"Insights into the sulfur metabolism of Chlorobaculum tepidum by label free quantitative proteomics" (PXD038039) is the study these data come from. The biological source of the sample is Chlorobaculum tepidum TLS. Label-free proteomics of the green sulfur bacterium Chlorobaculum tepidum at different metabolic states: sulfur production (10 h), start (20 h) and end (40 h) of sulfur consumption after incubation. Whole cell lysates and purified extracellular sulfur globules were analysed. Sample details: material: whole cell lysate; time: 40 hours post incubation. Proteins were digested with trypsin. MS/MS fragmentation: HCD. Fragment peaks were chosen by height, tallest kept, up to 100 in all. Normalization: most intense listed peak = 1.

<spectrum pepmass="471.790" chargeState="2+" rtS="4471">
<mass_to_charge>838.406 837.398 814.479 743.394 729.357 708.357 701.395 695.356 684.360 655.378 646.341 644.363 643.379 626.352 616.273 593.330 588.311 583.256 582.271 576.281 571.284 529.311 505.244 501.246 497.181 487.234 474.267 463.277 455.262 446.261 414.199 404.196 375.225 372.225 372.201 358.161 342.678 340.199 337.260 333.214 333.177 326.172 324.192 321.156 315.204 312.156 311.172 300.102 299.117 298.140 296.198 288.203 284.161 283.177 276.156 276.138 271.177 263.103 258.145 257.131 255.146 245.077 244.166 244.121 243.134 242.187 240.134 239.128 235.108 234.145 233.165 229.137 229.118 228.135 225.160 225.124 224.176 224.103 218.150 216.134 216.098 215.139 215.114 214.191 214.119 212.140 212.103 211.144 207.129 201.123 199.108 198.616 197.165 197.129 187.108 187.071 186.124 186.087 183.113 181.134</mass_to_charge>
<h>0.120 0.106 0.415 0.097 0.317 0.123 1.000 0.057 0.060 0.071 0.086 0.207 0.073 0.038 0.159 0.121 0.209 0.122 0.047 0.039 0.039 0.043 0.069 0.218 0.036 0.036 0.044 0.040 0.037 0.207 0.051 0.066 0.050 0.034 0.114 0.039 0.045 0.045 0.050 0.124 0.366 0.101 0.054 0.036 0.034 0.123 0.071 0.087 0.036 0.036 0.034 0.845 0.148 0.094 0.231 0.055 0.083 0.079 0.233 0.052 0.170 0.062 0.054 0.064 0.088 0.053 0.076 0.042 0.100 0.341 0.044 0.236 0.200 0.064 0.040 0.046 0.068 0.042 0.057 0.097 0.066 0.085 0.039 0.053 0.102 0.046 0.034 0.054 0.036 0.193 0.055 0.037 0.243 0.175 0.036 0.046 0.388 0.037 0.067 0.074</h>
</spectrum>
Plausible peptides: {"KILNADLR": "99%"}
Calculated monoisotopic mass: 941.5658 Da | Intensity explained: 27% | Backbone bonds with an ion: 5 of 7 | From protein: Large ribosomal subunit assembly factor BipA (typA, Q8KCJ5) | Position in protein: 591-598 | Species: Chlorobaculum tepidum | Precursor neutral mass: 941.565 Da
Peaks accounted for: y2 288.203; y4 474.267; y5 588.311; y6 701.395; y7 814.479; b2 242.187; b6 655.378; y2-NH3 271.177; y5-NH3 571.284; b2-H2O 224.176; b2-NH3 225.160; b3-H2O 337.260; a2 214.191; p-NH3²⁺ 463.277; internal LNAD 414.199